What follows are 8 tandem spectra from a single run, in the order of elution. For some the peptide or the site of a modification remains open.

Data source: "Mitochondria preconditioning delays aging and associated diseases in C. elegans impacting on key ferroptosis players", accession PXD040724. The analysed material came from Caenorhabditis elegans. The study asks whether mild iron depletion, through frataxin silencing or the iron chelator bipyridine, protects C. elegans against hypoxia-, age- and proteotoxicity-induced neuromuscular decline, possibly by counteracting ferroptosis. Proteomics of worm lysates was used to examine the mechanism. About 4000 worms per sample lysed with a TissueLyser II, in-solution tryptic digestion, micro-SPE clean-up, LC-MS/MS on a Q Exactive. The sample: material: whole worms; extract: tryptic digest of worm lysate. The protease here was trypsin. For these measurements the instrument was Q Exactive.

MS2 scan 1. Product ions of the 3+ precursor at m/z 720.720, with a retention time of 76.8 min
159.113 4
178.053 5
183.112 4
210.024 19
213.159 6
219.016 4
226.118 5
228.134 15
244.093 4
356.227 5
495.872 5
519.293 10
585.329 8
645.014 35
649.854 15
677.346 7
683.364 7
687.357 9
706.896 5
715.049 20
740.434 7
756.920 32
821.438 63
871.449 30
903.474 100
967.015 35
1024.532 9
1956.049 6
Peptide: LNKYETLELC[Carbamidomethyl]RPVLAQGR 90%
Calculated monoisotopic mass: 2159.1521 Da
Share of listed intensity explained: 53%
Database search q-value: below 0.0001
Protein: Probable clathrin heavy chain 1 (chc-1, P34574)
Fragment matches: 740.434 = y7, 585.329 = y10^2+, 649.854 = y11^2+, 756.920 = y13^2+, 821.438 = y14^2+, 967.015 = y16^2+, 645.014 = y16^3+, 228.134 = b2, 356.227 = b3, 519.293 = b4, 715.049 = precursor-17^3+, 213.159 = int(VL)

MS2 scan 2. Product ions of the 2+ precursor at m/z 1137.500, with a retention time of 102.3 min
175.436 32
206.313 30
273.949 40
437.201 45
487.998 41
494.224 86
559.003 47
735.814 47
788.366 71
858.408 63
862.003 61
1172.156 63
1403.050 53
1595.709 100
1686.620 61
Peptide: RLQEEMASSGGMGGGFGQGPSFS 60%
Fragment matches: 437.201 = y4, 494.224 = y5, 858.408 = b7, 1595.709 = b16

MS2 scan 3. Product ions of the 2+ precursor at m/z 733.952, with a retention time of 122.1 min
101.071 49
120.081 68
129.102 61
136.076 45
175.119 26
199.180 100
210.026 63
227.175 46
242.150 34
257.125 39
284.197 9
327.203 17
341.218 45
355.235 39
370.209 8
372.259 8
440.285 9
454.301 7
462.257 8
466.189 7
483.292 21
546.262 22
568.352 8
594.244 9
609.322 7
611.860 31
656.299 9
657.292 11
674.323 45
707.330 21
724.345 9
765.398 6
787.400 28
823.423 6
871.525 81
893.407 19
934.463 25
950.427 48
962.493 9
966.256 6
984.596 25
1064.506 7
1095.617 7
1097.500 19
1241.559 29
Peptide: LLQQIGLENVIVK 90%
Calculated monoisotopic mass: 1465.8868 Da
Share of listed intensity explained: 39%
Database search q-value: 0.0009
Protein: Nucleotide PPase (dod-18, Q18851)
Fragment matches: 871.525 = y8, 227.175 = b2, 355.235 = b3, 483.292 = b4, 129.102 = y1-18, 611.860 = y11-18^2+, 199.180 = a2, 284.197 = int(IGL), 327.203 = int(NVI), 370.209 = int(LQQ), 101.071 = imm(Q)
Another precursor seems to contribute: AANDFGWLQC[Carbamidomethyl]MR [z=2] - 175.119 = y1, 257.125 = b3, 466.189 = y3, 594.244 = y4, 707.330 = y5, 893.407 = y6, 950.427 = y7, 1097.500 = y8

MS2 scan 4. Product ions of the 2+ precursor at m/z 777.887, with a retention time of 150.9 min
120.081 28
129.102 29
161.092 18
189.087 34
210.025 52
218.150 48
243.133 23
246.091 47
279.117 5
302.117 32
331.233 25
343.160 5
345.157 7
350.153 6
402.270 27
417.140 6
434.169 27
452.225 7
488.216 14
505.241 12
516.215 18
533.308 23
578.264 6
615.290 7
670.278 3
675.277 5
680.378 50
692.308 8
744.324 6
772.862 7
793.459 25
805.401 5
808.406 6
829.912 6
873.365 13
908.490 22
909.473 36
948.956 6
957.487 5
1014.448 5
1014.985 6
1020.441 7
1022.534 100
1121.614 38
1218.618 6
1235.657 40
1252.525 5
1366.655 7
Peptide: TSMNVNDIFMAIAK 99%
Calculated monoisotopic mass: 1553.7582 Da
Share of listed intensity explained: 68%
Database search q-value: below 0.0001
Protein: small monomeric GTPase (rab-5, P91857)
Fragment matches: 218.150 = y2, 331.233 = y3, 402.270 = y4, 533.308 = y5, 680.378 = y6, 793.459 = y7, 908.490 = y8, 1022.534 = y9, 1235.657 = y11, 189.087 = b2, 434.169 = b4, 129.102 = y1-18, 1218.618 = y11-17, 302.117 = b3-18, 417.140 = b4-17, 516.215 = b5-17, 161.092 = a2, 246.091 = int(MN), 279.117 = int(FM), 343.160 = int(NDI), 345.157 = int(MNV), 350.153 = int(FMA), 120.081 = imm(F)

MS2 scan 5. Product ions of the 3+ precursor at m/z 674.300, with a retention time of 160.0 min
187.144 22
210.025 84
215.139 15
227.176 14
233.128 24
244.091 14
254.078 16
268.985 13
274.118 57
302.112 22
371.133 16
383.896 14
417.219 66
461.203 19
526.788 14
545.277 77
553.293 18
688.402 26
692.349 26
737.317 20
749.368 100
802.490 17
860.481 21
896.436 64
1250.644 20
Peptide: DWSFPYEAEFGFQGGQR 90%
Calculated monoisotopic mass: 2019.8751 Da
Share of listed intensity explained: 59%
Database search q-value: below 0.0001
Protein: GB1/RHD3-type G domain-containing protein (atln-1, Q9BMU4)
Fragment matches: 417.219 = y4, 545.277 = y5, 692.349 = y6, 749.368 = y7, 896.436 = y8, 302.112 = b2, 371.133 = b3-18, 274.118 = a2, 461.203 = int(PYEA), 737.317 = int(PYEAEF)

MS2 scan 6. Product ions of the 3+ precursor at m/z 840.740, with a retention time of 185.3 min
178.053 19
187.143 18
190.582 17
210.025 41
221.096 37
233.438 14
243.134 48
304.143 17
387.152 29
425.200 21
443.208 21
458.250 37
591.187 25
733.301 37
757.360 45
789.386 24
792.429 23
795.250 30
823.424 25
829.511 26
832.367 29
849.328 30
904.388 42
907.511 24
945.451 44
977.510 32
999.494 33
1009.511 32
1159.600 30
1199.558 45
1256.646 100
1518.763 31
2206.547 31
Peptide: IM[Oxidation]DC[Carbamidomethyl]PASLVFNPTILVC[Carbamidomethyl]DWPR 90%
Calculated monoisotopic mass: 2519.2011 Da
Share of listed intensity explained: 30%
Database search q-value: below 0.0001
Protein: Chondroitin proteoglycan-2 (cpg-2, P41996)
Fragment matches: 458.250 = y3, 733.301 = y5, 832.367 = y6, 945.451 = y7, 1159.600 = y9, 1256.646 = y10, 904.388 = b8

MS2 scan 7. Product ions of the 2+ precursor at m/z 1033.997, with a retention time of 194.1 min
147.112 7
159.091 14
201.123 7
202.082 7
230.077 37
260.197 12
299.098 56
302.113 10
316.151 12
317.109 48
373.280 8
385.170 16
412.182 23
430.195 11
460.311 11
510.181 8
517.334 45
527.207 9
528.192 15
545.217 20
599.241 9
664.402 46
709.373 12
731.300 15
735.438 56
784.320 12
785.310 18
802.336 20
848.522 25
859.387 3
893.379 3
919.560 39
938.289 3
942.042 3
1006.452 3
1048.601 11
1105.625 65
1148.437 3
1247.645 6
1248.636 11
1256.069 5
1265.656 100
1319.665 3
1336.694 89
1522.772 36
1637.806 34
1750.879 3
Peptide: DNSLDWAC[Carbamidomethyl]GEALAFGSLLK 99%
Calculated monoisotopic mass: 2065.9779 Da
Share of listed intensity explained: 94%
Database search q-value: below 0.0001
Protein: 2-oxoglutarate dehydrogenase, mitochondrial (ogdh-1, O61199)
Fragment matches: 147.112 = y1, 260.197 = y2, 373.280 = y3, 460.311 = y4, 517.334 = y5, 664.402 = y6, 735.438 = y7, 848.522 = y8, 919.560 = y9, 1048.601 = y10, 1105.625 = y11, 1265.656 = y12, 1336.694 = y13, 1522.772 = y14, 1637.806 = y15, 1750.879 = y16, 230.077 = b2, 317.109 = b3, 430.195 = b4, 545.217 = b5, 731.300 = b6, 802.336 = b7, 1148.437 = b10, 1247.645 = y12-18, 1248.636 = y12-17, 1319.665 = y13-17, 299.098 = b3-18, 412.182 = b4-18, 527.207 = b5-18, 528.192 = b5-17, 784.320 = b7-18, 785.310 = b7-17, 202.082 = a2, 201.123 = int(SL), 302.113 = int(DW), 316.151 = int(SLD), 159.091 = imm(W)

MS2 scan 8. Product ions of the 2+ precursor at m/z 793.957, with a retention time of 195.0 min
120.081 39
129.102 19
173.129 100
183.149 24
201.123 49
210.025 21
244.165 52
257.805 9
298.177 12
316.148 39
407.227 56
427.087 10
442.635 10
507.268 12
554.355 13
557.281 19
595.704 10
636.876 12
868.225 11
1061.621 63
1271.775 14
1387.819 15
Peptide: TVDPISVLELLYPK 90%
Calculated monoisotopic mass: 1585.8967 Da
Share of listed intensity explained: 66%
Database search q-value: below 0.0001
Protein: tRNA (adenine(58)-N(1))-methyltransferase non-catalytic subunit TRM6 (trmt-6, Q94416)
Fragment matches: 244.165 = y2, 407.227 = y3, 1061.621 = y9, 1271.775 = y11, 201.123 = b2, 316.148 = b3, 129.102 = y1-18, 173.129 = a2, 298.177 = int(PIS)